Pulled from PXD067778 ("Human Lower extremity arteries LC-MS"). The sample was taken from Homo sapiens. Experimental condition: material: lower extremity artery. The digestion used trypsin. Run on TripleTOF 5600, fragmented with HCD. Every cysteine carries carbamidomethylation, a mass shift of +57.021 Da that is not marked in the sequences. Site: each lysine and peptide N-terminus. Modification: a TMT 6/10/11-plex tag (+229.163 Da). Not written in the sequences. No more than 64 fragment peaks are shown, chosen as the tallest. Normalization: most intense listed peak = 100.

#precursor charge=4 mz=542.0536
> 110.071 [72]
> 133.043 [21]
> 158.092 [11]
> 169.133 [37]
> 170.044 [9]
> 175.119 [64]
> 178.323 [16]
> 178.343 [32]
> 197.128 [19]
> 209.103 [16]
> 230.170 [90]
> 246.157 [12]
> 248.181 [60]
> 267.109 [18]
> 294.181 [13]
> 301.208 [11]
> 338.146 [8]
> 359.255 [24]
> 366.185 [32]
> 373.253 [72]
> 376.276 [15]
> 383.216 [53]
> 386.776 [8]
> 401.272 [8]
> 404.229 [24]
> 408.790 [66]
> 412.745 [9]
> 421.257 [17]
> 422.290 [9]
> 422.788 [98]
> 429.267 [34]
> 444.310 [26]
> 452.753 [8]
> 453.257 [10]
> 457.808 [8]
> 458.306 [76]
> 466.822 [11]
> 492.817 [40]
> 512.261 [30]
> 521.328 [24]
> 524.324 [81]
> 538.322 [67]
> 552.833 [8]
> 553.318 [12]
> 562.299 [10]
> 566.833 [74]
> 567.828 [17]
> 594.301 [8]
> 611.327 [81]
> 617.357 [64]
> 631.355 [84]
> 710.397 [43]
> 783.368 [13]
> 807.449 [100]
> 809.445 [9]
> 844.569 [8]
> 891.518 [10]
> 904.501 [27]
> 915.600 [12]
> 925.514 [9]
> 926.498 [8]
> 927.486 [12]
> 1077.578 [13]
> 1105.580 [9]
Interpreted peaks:
y1 +R 175.119
y2 +A 246.157
y3 +H 383.216
y4 +E 512.261
y5 +V 611.327
y6 +V 710.397
y7 +P 807.449
y7 2+ 404.229
y8 +P 904.501
y8 2+ 452.753
b3 2+ +KGT 373.253
b4 +V 844.569
b4 2+ 422.788
b5 +A 915.600
b5 2+ 458.306
b6 2+ +C 538.322
b7 2+ +G 566.833
b8 2+ +E 631.355
y1-NH3 158.092
y3-NH3 366.185
y5-NH3 594.301
internal PV-CO 169.133
internal PV 197.128
internal HA 209.103
internal EH 267.109
internal PPV 294.181
internal EHA 338.146
internal PVVEH 562.299
imm H 110.071
imm C(cam) 133.043
intact tag 230.170
Leading candidate: KGTVACGEPPVVEHAR
Confidence: confident
Alternative assignments: none
Molecular formula: C88[13C]8H159N25[15N]2O27S
Precursor mass error: +1.1 ppm
Protein match: Aggrecan core protein (ACAN, P16112)
Species: Homo sapiens